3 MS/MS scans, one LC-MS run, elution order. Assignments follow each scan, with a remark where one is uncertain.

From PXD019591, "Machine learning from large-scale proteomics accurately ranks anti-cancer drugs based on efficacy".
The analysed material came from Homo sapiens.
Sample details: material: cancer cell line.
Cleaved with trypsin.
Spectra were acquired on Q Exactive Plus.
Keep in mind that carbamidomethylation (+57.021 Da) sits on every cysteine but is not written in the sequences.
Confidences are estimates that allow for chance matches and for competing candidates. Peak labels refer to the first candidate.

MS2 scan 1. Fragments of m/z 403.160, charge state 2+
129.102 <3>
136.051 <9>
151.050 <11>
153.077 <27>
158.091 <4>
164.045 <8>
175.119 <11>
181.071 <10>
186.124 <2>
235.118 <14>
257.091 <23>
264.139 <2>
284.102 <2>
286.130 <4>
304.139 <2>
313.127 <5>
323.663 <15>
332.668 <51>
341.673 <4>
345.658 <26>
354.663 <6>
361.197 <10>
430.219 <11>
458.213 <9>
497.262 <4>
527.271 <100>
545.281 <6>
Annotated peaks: nothing assigned
Top hit: no peptide assigned

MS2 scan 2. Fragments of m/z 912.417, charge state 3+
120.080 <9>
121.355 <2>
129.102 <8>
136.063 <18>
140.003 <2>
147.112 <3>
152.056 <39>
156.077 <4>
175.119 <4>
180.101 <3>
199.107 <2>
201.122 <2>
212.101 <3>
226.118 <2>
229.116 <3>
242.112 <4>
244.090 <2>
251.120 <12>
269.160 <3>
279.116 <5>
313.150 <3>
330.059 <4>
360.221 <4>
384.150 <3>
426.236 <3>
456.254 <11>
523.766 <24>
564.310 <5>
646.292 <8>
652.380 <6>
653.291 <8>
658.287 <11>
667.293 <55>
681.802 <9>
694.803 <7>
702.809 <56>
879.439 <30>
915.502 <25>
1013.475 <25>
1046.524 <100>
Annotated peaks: nothing assigned
Top hit: unknown

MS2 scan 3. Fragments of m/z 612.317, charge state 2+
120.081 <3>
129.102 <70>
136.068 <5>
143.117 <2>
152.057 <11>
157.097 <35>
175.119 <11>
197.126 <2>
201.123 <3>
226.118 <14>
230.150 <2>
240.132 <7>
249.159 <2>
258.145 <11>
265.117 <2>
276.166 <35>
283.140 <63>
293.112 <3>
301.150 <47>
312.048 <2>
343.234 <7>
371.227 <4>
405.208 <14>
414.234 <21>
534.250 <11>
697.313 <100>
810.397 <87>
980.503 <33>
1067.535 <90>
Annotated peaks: 175.12 y1 +R, 276.17 y2 +T, 405.21 y3 +E, 258.15 b2 +KE, 240.13 b2-H2O, 230.15 a2
Top hit: KEYIDGLETR
Posterior probability: 70%
Other contenders: none